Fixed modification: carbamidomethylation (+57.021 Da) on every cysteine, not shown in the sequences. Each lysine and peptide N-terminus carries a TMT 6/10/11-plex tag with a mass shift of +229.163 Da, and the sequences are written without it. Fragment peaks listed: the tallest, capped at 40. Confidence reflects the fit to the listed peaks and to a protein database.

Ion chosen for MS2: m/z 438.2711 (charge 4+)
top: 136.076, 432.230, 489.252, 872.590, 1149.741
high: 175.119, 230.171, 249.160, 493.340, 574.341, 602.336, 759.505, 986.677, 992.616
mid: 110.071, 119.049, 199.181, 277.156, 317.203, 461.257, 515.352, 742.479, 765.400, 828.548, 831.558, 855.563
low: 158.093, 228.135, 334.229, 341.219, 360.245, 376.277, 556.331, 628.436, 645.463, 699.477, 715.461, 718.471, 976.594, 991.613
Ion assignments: 136.076 imm Y, 158.093 y1-NH3+, 175.119 y1+, 228.135 internal IN, 230.171 intact tag, 249.160 internal IY-CO, 277.156 internal IY, 317.203 b1+, 341.219 internal IIN, 432.230 b2+, 461.257 a3+, 489.252 b3+, 493.340 y6++, 515.352 y2-NH3+, 574.341 a4+, 602.336 b4+, 628.436 y3-NH3+, 645.463 y3+, 742.479 y4-NH3+, 759.505 y4+, 765.400 b5+, 855.563 y5-NH3+, 872.590 y5+
Leading candidate: SDGIYIINLKR (confidence 0.99)
Modified residues: only the fixed ones
Formula: C74[13C]8H138N18[15N]2O21
Calculated mass: 1749.0554 Da
Precursor mass error: -0.1 ppm
Matched intensity: 75%
Bond coverage: 9 of 10
Measured neutral mass: 1749.055 Da
Order taken from the database: L9-K10

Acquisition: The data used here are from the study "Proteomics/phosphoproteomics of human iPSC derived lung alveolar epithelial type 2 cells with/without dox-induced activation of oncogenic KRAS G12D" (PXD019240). The analysed material came from Homo sapiens. Sample conditions: strain: iPSC line with NKX2-1 GFP and SFTPC tdTomato reporters; material: iPSC-derived alveolar epithelial type 2 cells; genotype: doxycycline-inducible KRAS G12D in AAVS1; extract: whole proteome; tmt mix: doxycycline vs vehicle. Protease for the digest: trypsin. MS instrument: Q Exactive HF-X. Fragments with a clear isotope pattern were recalculated as singly charged ions.